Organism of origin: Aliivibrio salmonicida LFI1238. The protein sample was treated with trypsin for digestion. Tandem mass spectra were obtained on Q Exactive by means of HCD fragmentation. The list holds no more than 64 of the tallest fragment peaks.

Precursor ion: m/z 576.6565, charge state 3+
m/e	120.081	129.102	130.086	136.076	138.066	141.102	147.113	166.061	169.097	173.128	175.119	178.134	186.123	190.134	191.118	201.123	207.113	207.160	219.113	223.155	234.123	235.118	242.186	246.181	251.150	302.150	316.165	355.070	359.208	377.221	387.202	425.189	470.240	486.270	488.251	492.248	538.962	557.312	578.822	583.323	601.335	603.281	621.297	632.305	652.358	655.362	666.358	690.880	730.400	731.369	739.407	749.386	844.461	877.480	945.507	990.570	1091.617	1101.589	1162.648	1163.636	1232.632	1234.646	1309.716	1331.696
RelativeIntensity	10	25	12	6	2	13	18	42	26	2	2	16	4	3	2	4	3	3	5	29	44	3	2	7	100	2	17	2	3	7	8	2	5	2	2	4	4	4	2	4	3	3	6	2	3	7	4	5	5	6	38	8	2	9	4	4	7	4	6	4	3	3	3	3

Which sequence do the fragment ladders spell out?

A precursor at m/z 576.6565 with charge 3+ means a neutral mass of 1726.948 Da.

y ions read from the C-terminal end; the starting point is water plus a proton (19.018):
y1 147.113: +128.095 = K
y2 246.181: +99.068 = V
y3 377.221: +131.040 = M
y4 492.248: +115.027 = D
y5 621.297: +129.049 = E
y6 749.386: +128.089 = K
y7 877.480: +128.094 = K
y8 990.570: +113.090 = L/I
y9 1091.617: +101.047 = T
y10 1162.648: +71.031 = A
y11 1309.716: +147.068 = F
What remains between the final y ion and the whole peptide (MH+)? 418.24 = a gap (residues unknown)

So far the sequence reads [gap 418.24]FATLKKEDMVK, with masses in place of the unread parts. Read L as L or I.

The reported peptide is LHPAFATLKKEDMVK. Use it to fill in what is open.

418.24 Da is LHPA, whose residues add up to 418.233.
Total: 1726.944 Da calculated, 1726.948 Da from the precursor.

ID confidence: 0.99
Labelled peaks: 120.081 F immonium; 129.102 y1-H2O+; 130.086 y1-NH3+; 141.102 int. PA-CO; 147.113 y1+; 169.097 int. PA; 191.118 int. AF-CO; 219.113 int. AF; 223.155 a2+; 235.118 int. HP; 242.186 int. LK; 246.181 y2+; 251.150 b2+; 316.165 int. PAF; 359.208 y3-H2O+; 377.221 y3+; 387.202 int. PAFA; 488.251 int. PAFAT; 492.248 y4+; 538.962 y14+++; 601.335 int. PAFATL; 603.281 y5-H2O+; 621.297 y5+; 655.362 y11++; 690.880 y12++; 730.400 y13-H2O++; 731.369 y6-H2O+; 739.407 y13++; 749.386 y6+; 877.480 y7+; 990.570 y8+; 1091.617 y9+; 1162.648 y10+; 1309.716 y11+